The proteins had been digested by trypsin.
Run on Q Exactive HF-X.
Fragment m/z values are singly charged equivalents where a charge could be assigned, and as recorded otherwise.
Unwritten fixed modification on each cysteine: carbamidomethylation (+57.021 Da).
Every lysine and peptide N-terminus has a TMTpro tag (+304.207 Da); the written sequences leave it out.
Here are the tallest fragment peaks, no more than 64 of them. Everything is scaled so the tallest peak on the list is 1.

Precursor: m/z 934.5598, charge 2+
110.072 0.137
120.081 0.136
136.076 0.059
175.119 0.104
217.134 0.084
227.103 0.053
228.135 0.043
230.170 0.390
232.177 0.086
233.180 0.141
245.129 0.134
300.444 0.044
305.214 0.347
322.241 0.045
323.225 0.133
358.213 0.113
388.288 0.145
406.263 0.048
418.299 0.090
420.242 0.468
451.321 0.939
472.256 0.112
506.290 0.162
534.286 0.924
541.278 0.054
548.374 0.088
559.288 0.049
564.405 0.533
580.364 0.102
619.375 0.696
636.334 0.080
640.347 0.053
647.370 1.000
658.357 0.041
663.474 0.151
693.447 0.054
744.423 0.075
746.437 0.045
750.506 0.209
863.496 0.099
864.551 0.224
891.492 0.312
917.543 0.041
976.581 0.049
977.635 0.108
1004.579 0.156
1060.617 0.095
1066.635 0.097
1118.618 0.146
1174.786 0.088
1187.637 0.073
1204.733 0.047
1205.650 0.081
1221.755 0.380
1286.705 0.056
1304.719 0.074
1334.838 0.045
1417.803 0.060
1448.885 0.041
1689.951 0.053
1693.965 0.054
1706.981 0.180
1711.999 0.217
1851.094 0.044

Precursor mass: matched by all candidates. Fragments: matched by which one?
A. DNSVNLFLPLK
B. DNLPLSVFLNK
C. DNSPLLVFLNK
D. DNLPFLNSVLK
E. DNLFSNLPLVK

D = DNLPFLNSVLK. b and y ions matched in the spectrum: 8 for A, 9 for B, 6 for C, 19 for D and 10 for E.

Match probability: 0.99
Assignments:
mz,ion
120.081,imm(F)
217.134,int PF-28
228.135,int NL
245.129,int PF
305.214,intact tag
358.213,int LPF
420.242,b1
451.321,y1
472.256,int NLPF
506.290,a2
534.286,b2
559.288,int PFLNS
564.405,y2
619.375,a3
647.370,b3
658.357,int PFLNSV
663.474,y3
744.423,b4
750.506,y4
863.496,a5
864.551,y5
891.492,b5
976.581,a6
977.635,y6
1004.579,b6
1118.618,b7
1187.637,b8-18
1204.733,y8-17
1205.650,b8
1221.755,y8
1286.705,b9-18
1304.719,b9
1334.838,y9
1417.803,b10
1448.885,y10